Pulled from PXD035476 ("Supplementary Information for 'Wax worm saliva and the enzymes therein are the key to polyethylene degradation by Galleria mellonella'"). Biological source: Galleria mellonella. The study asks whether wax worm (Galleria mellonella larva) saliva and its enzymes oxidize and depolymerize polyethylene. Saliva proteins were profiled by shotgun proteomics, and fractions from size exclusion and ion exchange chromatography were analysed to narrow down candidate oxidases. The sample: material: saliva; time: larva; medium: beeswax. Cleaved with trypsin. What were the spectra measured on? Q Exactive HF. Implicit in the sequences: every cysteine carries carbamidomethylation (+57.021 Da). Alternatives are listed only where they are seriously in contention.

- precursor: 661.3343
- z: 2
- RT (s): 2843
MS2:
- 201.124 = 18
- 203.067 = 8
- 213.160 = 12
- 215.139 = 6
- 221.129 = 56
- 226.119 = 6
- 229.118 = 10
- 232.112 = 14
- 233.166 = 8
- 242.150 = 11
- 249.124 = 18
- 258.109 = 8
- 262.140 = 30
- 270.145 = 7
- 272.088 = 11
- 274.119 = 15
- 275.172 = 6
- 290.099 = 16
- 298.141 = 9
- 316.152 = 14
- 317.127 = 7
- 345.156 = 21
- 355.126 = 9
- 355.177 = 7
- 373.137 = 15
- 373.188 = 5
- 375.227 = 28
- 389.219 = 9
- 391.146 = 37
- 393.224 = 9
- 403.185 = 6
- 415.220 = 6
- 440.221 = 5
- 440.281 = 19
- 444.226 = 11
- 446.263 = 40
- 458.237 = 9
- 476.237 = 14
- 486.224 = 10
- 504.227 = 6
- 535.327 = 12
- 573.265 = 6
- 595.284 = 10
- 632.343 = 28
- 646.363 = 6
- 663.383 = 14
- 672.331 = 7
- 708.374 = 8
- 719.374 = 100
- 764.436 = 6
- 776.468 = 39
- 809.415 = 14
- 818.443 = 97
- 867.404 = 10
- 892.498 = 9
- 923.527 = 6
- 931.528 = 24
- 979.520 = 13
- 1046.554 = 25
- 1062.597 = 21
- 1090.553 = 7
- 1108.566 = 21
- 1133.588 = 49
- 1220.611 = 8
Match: TSSDIVSWALDK
Confidence: 0.90
Other possibilities: none
PTMs: none
Calculated monoisotopic mass: 1320.6561 Da
Mass error: -1.6 ppm
Cleavages seen: 10 of 11
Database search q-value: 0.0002
Ion assignments: {"internal-DI-CO": 201.124, "internal-SD": 203.067, "internal-DI": 229.118, "b3-H2O": 258.109, "y2": 262.140, "internal-SSD-H2O": 272.088, "internal-SW": 274.119, "internal-SSD": 290.099, "internal-SDI-H2O": 298.141, "internal-SDI": 316.152, "internal-SWA": 345.156, "internal-VSW-H2O": 355.177, "b4-H2O": 373.137, "internal-VSW": 373.188, "y3": 375.227, "b4": 391.146, "internal-SSDI": 403.185, "internal-SDIV": 415.220, "internal-VSWA": 444.226, "y4": 446.263, "a5": 476.237, "b5-H2O": 486.224, "b5": 504.227, "y5": 632.343, "y6": 719.374, "y7": 818.443, "y8": 931.528, "y9": 1046.554, "y10": 1133.588, "y11": 1220.611}
Likely also present: IVEGLTISDFAR [z=2] - b2 213.160, y3 393.224, y5 595.284, y6 708.374, y7 809.415, y9 979.520, y10 1108.566